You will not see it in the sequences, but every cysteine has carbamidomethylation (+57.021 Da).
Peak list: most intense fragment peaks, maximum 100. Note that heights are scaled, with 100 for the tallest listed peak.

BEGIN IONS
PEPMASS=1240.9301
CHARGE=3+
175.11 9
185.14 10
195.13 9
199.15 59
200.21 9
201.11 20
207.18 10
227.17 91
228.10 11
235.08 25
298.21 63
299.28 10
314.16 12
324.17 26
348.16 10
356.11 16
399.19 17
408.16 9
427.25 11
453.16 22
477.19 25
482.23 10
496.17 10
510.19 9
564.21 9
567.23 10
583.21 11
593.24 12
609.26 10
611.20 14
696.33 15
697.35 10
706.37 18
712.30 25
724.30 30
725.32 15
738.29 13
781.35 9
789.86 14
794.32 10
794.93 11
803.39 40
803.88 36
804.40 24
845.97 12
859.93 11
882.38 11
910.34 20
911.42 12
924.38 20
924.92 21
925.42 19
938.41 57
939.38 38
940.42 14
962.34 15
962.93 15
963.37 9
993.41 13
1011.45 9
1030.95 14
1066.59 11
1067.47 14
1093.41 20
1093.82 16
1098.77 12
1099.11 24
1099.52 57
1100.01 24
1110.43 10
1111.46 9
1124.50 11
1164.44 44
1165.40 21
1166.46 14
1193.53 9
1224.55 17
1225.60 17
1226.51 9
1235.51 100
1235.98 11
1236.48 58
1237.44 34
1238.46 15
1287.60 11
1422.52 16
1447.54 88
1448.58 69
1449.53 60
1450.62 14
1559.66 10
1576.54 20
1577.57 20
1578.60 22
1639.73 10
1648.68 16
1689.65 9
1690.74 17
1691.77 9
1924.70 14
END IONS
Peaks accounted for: 175.11 = y1 +R, 482.23 = y3 +FC, 712.30 = y5 +MV, 938.41 = y7 +PE, 1067.47 = y8 +E, 1164.44 = y9 +P, 1235.51 = y10 +A, 1447.54 = y12 +PD, 724.30 = y12^2, 1576.54 = y13 +E, 1689.65 = y14 +L, 962.93 = y16^2 +PH, 1193.53 = y20^2, 1099.11 = y28^3, 227.17 = b2 +LL, 298.21 = b3 +A, 427.25 = b4 +E, 564.21 = y4-NH3, 1559.66 = y13-NH3, 199.15 = a2, 399.19 = a4, 939.38 = y7 iso1, 1165.40 = y9 iso1, 1448.58 = y12 iso1, 1577.57 = y13 iso1
ID: LLAEPPEEGTLWTVNFPHLEPDAPEPEMVFCR, probability 0.99
Modified residues: only the fixed ones; Cleavages seen: 15 of 31; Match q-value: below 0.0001; From protein: 5'-nucleotidase (Tery_1774, Q114P0); Protein positions: 151-182; Species: Trichodesmium erythraeum; Neutral mass: 3719.768 Da

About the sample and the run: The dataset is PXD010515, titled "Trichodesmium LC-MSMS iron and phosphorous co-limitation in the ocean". Taxon: Trichodesmium erythraeum IMS101. Conditions of this sample: strain: IMS101. Digestion: trypsin. The mass spectrometer was Orbitrap Fusion. Low-resolution MS/MS; allow 0.5 m/z on fragment masses.